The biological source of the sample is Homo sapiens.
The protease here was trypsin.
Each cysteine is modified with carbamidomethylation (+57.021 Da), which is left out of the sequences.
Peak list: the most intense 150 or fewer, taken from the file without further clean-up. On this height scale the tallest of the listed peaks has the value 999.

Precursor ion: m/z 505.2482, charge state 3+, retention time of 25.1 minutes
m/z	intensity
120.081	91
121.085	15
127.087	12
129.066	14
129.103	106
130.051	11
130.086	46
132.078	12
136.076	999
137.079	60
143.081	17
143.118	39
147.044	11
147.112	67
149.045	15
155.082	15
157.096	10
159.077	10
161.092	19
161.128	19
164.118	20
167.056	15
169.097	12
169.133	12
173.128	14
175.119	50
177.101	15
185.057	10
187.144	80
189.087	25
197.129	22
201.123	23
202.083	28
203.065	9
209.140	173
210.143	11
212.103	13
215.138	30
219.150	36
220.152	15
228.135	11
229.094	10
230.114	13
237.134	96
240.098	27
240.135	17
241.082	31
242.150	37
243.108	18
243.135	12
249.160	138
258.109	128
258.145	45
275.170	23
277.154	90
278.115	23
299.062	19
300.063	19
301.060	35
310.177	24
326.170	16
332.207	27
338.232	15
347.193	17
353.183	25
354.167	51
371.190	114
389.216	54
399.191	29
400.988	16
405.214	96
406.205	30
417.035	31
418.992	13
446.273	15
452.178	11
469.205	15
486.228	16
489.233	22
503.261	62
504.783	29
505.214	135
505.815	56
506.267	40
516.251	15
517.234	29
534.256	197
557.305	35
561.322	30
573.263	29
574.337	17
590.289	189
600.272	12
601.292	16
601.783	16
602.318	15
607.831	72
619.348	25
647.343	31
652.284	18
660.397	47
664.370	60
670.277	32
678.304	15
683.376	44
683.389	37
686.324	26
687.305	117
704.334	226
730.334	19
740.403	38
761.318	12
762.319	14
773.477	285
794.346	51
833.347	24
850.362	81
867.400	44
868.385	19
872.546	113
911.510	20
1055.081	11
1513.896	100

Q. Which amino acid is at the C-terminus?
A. K = lysine.

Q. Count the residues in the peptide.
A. 12 residues in total.

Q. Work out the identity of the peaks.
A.
147.112 y1 +K
275.170 y2 +Q
389.216 y3 +N
503.261 y4 +N
590.289 y5 +S
704.334 y6 +N
867.400 y7 +Y
277.154 b2 +YL
405.214 b3 +Q
534.256 b4 +E
647.343 b5 +I
129.103 y1-H2O
130.086 y1-NH3
258.145 y2-NH3
486.228 y4-NH3
573.263 y5-NH3
686.324 y6-H2O
687.305 y6-NH3
850.362 y7-NH3
516.251 b4-H2O
517.234 b4-NH3
249.160 a2
619.348 a5
202.083 internal NS
215.138 internal EI-CO
229.094 internal NN
230.114 internal QE-CO
240.098 internal QE-H2O
242.150 internal LQ
243.108 internal NQ
243.135 internal EI
258.109 internal QE
278.115 internal YN
136.076 imm Y
137.079 imm Y isotope

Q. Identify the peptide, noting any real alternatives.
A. YLQEIYNSNNQK
Reliability: almost certain, 99%
Next best: nothing close

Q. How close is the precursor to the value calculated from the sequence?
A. The deviation from the calculated m/z of 505.2476 is +1.3 ppm.